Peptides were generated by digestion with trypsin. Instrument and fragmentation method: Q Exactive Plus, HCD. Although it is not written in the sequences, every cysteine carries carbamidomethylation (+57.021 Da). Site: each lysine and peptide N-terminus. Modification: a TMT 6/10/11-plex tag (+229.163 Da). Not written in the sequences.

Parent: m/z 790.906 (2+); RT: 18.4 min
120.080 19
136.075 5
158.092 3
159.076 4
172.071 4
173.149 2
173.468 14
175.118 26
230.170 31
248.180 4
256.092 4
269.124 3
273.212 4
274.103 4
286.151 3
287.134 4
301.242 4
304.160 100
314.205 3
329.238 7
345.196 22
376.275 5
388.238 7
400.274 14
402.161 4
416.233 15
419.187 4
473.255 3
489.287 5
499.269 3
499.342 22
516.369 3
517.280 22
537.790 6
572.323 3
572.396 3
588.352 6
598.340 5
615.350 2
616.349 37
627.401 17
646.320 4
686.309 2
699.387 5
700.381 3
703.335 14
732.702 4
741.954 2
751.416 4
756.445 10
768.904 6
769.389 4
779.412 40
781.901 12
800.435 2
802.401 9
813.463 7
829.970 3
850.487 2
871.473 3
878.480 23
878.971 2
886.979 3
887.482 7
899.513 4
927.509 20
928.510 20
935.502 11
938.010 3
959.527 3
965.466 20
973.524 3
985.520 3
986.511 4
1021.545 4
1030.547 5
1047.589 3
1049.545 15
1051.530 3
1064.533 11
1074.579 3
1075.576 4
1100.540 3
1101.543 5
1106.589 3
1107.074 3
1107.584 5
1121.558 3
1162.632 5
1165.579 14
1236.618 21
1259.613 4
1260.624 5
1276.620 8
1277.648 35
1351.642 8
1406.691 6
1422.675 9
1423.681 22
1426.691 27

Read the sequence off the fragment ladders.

The precursor has m/z 790.906 and charge 2+, which gives a neutral mass of 1579.797 Da.

Take water plus a proton (19.018) as the start and read the y series from the C-terminus:
y1 175.118: +156.100 = R
y2 304.160: +129.042 = E
y3 419.187: +115.027 = D
y5 646.320: +227.133 = a gap that may be A + R, or L/I + N, or Q + V (this step gives no order)
y6 703.335: +57.015 = G
y7 802.401: +99.066 = V
y8 965.466: +163.065 = Y
y9 1064.533: +99.067 = V
y10 1165.579: +101.046 = T
y11 1236.618: +71.039 = A
Difference between MH+ and the last y ion: 344.19 = D with the terminal +229.16

b ions: N-terminus first, starting mass one proton (1.007):
b1 345.196: +344.189 = D with the terminal +229.16
b2 416.233: +71.037 = A
b3 517.280: +101.047 = T
b4 616.349: +99.069 = V
b5 779.412: +163.063 = Y
b6 878.480: +99.068 = V
b7 935.502: +57.022 = G
b8 1049.545: +114.043 = N
b9 1162.632: +113.087 = L/I
b10 1277.648: +115.016 = D
b11 1406.691: +129.043 = E
Last b ion to whole peptide (MH+, less water): 156.10 = R

The peptide matched here is DATVYVGNIDER; its mass is calculated as 1579.804 Da. The ladders do not distinguish L from I.

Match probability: 99%
Fragment annotation: 175.118 y1, 304.160 y2, 419.187 y3, 646.320 y5, 703.335 y6, 802.401 y7, 965.466 y8, 1064.533 y9, 1165.579 y10, 1236.618 y11, 345.196 b1, 416.233 b2, 517.280 b3, 616.349 b4, 779.412 b5, 878.480 b6, 935.502 b7, 1049.545 b8, 1162.632 b9, 1277.648 b10, 1406.691 b11, 158.092 y1-NH3, 286.151 y2-H2O, 287.134 y2-NH3, 402.161 y3-NH3, 686.309 y6-NH3, 499.269 b3-H2O, 598.340 b4-H2O, 1260.624 b10-NH3, 388.238 a2, 489.287 a3, 588.352 a4, 751.416 a5, 850.487 a6, 1021.545 a8, 781.901 precursor-H2O^2, 172.071 internal GN, 136.075 immonium Y, 230.170 whole tag